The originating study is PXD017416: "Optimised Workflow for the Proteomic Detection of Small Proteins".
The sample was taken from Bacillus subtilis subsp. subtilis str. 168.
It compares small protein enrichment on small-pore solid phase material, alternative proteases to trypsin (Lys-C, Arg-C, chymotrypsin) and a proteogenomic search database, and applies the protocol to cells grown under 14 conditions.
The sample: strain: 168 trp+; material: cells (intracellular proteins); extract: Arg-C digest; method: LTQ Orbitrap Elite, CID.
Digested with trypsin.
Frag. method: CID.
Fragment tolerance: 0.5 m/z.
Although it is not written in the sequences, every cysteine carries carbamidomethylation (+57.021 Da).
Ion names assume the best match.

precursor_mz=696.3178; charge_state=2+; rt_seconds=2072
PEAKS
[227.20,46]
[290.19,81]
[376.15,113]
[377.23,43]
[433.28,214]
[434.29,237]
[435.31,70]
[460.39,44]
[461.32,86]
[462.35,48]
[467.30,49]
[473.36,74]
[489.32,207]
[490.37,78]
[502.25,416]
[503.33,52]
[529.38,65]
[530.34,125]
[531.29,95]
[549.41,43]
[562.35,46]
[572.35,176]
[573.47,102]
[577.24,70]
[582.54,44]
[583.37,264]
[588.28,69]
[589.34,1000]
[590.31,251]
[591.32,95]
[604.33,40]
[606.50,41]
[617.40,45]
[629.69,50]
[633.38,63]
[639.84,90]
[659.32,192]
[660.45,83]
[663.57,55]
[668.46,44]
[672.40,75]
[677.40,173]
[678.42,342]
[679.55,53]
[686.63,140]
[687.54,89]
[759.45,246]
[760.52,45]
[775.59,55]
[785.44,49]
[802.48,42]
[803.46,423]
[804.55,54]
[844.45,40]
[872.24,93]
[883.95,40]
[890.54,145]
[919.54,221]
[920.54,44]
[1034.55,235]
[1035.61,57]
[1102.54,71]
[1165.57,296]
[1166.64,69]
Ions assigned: 290.19 is y2 | 502.25 is y4 | 589.34 is y5 | 759.45 is y7 | 919.54 is y8 | 460.39 is y8 2+ | 1034.55 is y9 | 1165.57 is y10 | 583.37 is y10 2+ | 639.84 is y11 2+ | 227.20 is b2 | 473.36 is b4 | 633.38 is b5 | 803.46 is b7 | 890.54 is b8 | 1102.54 is b10 | 572.35 is y5-NH3 | 672.40 is b6-H2O | 785.44 is b7-H2O | 503.33 is y4 isotope | 590.31 is y5 isotope | 760.52 is y7 isotope | 804.55 is b7 isotope | 920.54 is y8 isotope | 1035.61 is y9 isotope | 1166.64 is y10 isotope
Potential peptides:
1) ILMDCGISPDDR	99%
Molecular formula: C56H94N16O21S2
Calculated mass: 1390.6221 Da
Mass error: -0.7 ppm
Intensity explained: 57%
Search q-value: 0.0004
Residues whose order the peaks leave open: G6-I7, P9-D10, D11-R12